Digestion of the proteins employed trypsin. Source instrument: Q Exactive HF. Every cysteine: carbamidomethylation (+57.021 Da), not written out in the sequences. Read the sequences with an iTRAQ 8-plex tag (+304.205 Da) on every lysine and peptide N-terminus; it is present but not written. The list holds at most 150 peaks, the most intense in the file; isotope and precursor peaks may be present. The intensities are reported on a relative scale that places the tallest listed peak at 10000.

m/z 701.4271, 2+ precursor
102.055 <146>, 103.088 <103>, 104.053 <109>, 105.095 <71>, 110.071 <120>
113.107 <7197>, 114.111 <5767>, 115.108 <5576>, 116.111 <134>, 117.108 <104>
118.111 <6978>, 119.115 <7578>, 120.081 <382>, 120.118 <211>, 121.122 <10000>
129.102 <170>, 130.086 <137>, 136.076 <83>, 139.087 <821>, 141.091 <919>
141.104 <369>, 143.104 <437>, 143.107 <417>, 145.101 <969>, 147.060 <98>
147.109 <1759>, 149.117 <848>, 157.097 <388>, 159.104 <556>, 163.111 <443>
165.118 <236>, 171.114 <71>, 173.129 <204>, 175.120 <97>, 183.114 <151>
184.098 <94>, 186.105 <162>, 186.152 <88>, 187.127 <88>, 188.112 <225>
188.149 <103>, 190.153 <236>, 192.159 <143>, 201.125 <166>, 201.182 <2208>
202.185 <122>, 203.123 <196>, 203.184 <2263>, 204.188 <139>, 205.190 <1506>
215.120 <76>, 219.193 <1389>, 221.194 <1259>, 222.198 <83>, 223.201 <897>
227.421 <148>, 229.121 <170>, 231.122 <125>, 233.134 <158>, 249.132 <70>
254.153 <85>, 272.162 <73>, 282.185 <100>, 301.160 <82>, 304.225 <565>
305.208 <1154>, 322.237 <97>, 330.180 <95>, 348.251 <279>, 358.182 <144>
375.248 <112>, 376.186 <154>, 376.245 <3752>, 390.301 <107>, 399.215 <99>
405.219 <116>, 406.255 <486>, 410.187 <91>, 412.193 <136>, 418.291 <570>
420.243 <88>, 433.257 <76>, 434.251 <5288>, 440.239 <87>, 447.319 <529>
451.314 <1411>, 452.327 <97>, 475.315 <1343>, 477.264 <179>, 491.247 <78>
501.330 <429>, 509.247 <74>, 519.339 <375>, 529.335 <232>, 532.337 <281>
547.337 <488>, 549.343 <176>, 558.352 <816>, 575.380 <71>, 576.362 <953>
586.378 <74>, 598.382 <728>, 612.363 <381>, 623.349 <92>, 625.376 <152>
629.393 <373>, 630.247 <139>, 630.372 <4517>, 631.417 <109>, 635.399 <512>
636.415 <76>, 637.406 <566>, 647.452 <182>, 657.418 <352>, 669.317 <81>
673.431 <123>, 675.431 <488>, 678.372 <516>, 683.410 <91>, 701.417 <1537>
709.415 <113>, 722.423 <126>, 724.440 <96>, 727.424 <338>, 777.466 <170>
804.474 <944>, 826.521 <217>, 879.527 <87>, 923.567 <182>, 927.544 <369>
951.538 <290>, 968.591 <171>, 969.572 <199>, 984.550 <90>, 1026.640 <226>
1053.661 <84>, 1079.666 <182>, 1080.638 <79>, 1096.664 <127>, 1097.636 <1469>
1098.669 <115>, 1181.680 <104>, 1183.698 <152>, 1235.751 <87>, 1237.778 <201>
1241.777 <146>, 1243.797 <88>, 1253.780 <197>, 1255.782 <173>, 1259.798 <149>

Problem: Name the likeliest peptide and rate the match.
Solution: AVTVEFK, probability 0.98

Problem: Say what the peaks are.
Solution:
102.055,imm. E
113.107,tag reporter
114.111,tag reporter
115.108,tag reporter
116.111,tag reporter
117.108,tag reporter
118.111,tag reporter
119.115,tag reporter
120.118,tag reporter
121.122,tag reporter
305.208,cleaved tag
348.251,a1
376.186,internal VEF
376.245,b1
447.319,a2
451.314,y1
475.315,b2
558.352,b3-H2O
576.362,b3
598.382,y2
657.418,b4-H2O
675.431,b4
709.415,y3-H2O
727.424,y3
804.474,b5
927.544,y5
951.538,b6

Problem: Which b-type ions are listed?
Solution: b1, b2, b3, b4, b5 and b6.

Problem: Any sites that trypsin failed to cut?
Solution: Count: 0.

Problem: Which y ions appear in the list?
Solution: y1, y2, y3 and y5.

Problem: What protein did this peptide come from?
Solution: SEC24 homolog D, COPII coat complex component (SEC24D, A0A452G372), residues 726 to 732; number of other genes with the same peptide: 2.